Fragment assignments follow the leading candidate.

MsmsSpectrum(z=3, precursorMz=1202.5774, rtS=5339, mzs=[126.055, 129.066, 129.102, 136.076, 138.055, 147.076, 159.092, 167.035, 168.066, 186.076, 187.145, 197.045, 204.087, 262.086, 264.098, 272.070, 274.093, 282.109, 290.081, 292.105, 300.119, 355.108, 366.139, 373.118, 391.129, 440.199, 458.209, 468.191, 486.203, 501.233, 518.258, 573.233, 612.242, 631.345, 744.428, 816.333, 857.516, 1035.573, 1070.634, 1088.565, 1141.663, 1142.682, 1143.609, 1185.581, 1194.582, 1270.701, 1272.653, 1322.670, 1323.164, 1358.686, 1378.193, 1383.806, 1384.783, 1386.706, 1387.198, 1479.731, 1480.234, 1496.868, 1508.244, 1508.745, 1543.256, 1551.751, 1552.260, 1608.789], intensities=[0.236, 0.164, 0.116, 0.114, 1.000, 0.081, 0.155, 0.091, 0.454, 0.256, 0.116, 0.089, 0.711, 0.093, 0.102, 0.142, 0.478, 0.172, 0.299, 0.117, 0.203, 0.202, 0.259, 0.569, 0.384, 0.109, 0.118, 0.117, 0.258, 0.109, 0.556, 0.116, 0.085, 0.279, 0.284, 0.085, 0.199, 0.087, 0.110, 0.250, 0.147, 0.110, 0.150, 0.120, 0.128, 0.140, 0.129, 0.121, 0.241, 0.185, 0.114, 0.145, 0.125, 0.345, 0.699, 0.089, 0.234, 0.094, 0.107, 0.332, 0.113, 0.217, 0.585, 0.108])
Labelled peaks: {"y1-18": 129.102, "imm. Y": 136.076, "imm. W": 159.092, "a2": 262.086, "b2-18": 272.070, "b2": 290.081, "b3-18": 373.118, "b3": 391.129, "b4-18": 486.203, "y4-17": 501.233, "y4": 518.258, "b5-18": 573.233, "y5": 631.345, "y6": 744.428, "b7-18": 816.333, "y7": 857.516, "y9": 1070.634, "y10": 1141.663, "y11": 1270.701, "y23^2": 1322.670, "y23^2 iso1": 1323.164, "y25-17^2": 1378.193, "y12": 1383.806, "y25^2": 1386.706, "y25^2 iso1": 1387.198, "y26^2": 1479.731, "y26^2 iso1": 1480.234, "y13": 1496.868, "y27^2": 1508.244, "y27^2 iso1": 1508.745, "y28-17^2": 1543.256, "y28^2": 1551.751, "y28^2 iso1": 1552.260}
Putative peptide: EC[+57.0215]TISGWGATEESEYGTNHLLEANVLLINQEK
Estimated probability: 0.99
Modified residues: carbamidomethylation on C2
Calculated mass: 3604.6992 Da
Precursor mass error: +3.1 ppm
Share of listed intensity explained: 54%
Measured neutral mass: 3604.710 Da

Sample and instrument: The sample is from Dicentrarchus labrax. Experimental condition: material: blood serum. The digestion used trypsin. The spectra were recorded on Orbitrap Exploris 480.